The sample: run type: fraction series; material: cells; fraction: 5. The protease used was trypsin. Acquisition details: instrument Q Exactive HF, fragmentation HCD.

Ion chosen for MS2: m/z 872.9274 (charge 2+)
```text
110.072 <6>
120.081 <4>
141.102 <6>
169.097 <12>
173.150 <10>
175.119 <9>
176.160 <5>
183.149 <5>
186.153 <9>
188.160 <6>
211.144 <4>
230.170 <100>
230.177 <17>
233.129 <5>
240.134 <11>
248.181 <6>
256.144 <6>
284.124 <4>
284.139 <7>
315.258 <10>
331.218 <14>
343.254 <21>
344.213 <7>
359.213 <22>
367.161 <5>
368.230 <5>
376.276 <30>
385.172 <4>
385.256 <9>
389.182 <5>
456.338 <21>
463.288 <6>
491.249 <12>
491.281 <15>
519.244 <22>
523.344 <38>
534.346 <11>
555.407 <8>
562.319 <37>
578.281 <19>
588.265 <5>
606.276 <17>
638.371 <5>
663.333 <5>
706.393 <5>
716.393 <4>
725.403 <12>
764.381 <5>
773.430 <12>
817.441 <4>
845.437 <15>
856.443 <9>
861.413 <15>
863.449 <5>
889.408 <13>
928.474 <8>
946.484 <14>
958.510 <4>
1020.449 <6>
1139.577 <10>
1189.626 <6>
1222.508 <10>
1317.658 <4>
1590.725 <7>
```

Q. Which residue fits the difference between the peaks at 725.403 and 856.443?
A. Delta = 131.040; match: methionine (M) (residue mass 131.040).

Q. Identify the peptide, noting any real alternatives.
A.
#1 [TMT6plex]-EC[Carbamidomethyl]SPWMSDFK[TMT6plex] (99%)

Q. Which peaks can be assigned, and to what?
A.
y1 376.28
y2 523.34
y3 638.37
y4 725.40
y5 856.44
y7 1139.58
b1 359.21
b2 519.24
b3 606.28
b5 889.41
b6 1020.45
b8 1222.51
b3-H2O 588.27
a1 331.22
a2 491.25
a3 578.28
a5 861.41
imm(F) 120.08
cleaved tag 230.17
Another precursor seems to contribute: [TMT6plex]-ILVGPSEIGDASK[TMT6plex], charge 2, m/z 872.52; its peaks: b2 456.34, y3 534.35, b3 555.41, y5 706.39, y10 1189.63